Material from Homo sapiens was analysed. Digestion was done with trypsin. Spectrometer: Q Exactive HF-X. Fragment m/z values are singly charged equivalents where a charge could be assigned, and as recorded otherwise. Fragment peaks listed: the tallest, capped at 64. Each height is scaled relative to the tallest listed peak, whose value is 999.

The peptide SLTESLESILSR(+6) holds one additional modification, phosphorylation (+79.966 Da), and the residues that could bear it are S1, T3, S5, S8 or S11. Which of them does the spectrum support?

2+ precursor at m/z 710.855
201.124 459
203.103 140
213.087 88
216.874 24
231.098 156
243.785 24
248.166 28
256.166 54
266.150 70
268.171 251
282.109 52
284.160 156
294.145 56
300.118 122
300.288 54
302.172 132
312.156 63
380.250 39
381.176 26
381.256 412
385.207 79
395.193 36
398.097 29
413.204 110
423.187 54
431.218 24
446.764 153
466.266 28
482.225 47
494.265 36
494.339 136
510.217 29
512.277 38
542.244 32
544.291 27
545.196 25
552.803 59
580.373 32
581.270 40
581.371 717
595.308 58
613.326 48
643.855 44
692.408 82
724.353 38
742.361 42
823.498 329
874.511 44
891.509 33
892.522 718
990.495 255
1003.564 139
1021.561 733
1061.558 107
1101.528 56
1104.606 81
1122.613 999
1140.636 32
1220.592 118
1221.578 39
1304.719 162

b3 at 302.172, b4 at 431.218 and y8 at 990.495 will fit S5 but will not fit T3. Placement on S5 fits y5 at 581.371 and y7 at 823.498; placement on S8 does not. The assignment to S5 agrees with b2 at 201.124, b3 at 302.172 and y8 at 990.495, while the assignment to S1 does not. The modified residue is S5: SLTES(ph)LESILSR(+6).

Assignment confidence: 99%
Assigned peaks:
y10-H3PO4 1122.61
y9-H3PO4 1021.56
y8-H3PO4 892.52
y5 581.37
b2 201.12
y3 381.26
y7 823.50
y8 990.50
y2 268.17
internal-TE 231.10
b3-H2O 284.16
y8-H3PO4++ 446.76
internal-TE-CO 203.10
y4 494.34
b3 302.17
y10 1220.59
b4-H2O 413.20
internal-TE-H2O 213.09
y6-H2O 692.41
y9-H2O 1101.53
b6-H3PO4 613.33
b7-H3PO4 742.36
y10 isotope 1221.58
internal-TES(ph) 398.10
b4 431.22